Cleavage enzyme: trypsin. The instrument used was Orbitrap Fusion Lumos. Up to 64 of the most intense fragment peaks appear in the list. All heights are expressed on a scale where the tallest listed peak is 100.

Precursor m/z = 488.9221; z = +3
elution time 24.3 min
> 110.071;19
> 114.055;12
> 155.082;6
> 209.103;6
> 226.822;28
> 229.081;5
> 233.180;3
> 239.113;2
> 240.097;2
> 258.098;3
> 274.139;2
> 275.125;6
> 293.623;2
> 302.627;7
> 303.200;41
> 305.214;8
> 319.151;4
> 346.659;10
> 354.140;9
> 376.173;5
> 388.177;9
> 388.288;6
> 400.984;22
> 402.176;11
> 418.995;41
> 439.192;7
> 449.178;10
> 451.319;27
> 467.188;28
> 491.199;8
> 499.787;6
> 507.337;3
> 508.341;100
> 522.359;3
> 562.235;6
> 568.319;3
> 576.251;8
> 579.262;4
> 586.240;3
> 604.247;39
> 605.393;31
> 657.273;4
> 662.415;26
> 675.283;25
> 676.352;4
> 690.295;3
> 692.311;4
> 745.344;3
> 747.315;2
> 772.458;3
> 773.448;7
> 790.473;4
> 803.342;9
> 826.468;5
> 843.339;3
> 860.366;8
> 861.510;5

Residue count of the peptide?
The peptide is 11 residues long.

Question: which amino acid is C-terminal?
Residue: lysine (K).

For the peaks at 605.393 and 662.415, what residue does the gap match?
The difference is 57.022, which corresponds to glycine (G), residue mass 57.021.

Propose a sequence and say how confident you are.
{"(+42.01)-ADTHHAQGPGK(+304.21)": "99%"}

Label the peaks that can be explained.
y1 +K(+304.21) 451.319, y2 +G 508.341, y3 +P 605.393, y3^2+ 303.200, y4 +G 662.415, y5 +Q 790.473, y6 +A 861.510, y7^2+ +H 499.787, y8^2+ +H 568.319, y10^2+ +DT 676.352, b1 +(+42.01)-A 114.055, b2 +D 229.081, b4 +TH 467.188, b5 +H 604.247, b5^2+ 302.627, b6 +A 675.283, b7 +Q 803.342, b7^2+ 402.176, b8 +G 860.366, y5-NH3 773.448, b4-H2O 449.178, b5-H2O 586.240, b5-H2O^2+ 293.623, b6-H2O 657.273, b8-NH3 843.339, a4 439.192, a5 576.251, internal GP 155.082, internal HA 209.103, internal TH 239.113, internal HH 275.125, internal DTH 354.140, internal THH 376.173, internal DTHH 491.199, immonium H 110.071, cleaved tag 305.214

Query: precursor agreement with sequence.
Computed m/z 488.9220, giving +0.2 ppm error.

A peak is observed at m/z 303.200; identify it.
The peak at m/z 303.200 belongs to y3^2+, i.e. the last 3 residues (PGK), charge 2+.

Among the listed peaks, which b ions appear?
b1, b2, b4, b5, b6, b7 and b8.